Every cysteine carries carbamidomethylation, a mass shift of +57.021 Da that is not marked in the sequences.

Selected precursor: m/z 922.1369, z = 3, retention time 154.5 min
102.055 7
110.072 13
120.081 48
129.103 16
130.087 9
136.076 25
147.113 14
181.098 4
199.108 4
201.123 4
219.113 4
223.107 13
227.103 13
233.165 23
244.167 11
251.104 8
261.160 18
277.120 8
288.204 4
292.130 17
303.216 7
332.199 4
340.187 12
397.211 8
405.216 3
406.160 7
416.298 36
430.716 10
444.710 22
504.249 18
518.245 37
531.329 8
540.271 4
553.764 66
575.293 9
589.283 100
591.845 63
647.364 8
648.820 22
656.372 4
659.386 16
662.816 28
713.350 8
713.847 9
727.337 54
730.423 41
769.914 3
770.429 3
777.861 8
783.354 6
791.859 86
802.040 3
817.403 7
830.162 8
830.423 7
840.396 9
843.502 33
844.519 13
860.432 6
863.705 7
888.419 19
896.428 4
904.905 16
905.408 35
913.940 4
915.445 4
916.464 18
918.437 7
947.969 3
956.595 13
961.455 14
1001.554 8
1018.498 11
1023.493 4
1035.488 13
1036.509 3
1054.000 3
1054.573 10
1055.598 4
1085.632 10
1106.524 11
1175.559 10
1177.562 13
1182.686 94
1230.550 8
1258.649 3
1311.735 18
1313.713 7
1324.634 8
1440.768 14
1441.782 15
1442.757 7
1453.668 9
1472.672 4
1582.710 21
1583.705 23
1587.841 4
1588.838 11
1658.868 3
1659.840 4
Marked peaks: 102.055 (imm. E), 110.072 (imm. H), 120.081 (imm. F), 129.103 (y1-H2O), 130.087 (y1-NH3), 136.076 (imm. Y), 147.113 (y1), 199.108 (internal EP-CO), 219.113 (internal FA), 223.107 (a2), 227.103 (internal EP), 251.104 (b2), 277.120 (internal FE), 303.216 (y2), 340.187 (internal PEL), 406.160 (internal FEE), 416.298 (y3), 444.710 (b8^2), 518.245 (b9^2), 531.329 (y4), 553.764 (b10^2), 589.283 (b11^2), 591.845 (y10^2), 647.364 (y11-H2O^2), 656.372 (y11^2), 659.386 (y5), 662.816 (b12^2), 727.337 (b13^2), 730.423 (y6), 783.354 (b14-NH3^2), 791.859 (b14^2), 840.396 (b15^2), 843.502 (y7), 888.419 (b8), 904.905 (b16^2), 916.464 (prec-NH3^3), 956.595 (y8), 961.455 (b17^2), 1035.488 (b9), 1085.632 (y9), 1106.524 (b10), 1177.562 (b11), 1182.686 (y10), 1311.735 (y11), 1324.634 (b12), 1440.768 (y12), 1441.782 (y12 isotope), 1453.668 (b13), 1582.710 (b14), 1583.705 (b14 isotope), 1587.841 (y13), 1658.868 (y14)
Candidate sequences:
1. SYMVRGGHFAAFEEPELLAQDIRK 99%
Modified residues: none; Intensity explained: 75%; Protein's organism: Homo sapiens; Observed mass: 2763.389 Da; Residues whose order the peaks leave open: S1-Y2, M3-H8

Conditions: Organism(s): Homo sapiens. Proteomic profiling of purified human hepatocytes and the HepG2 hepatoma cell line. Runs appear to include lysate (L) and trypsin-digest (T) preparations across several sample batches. Sample conditions: method: Q Exactive, LC-MS/MS. These are HCD spectra.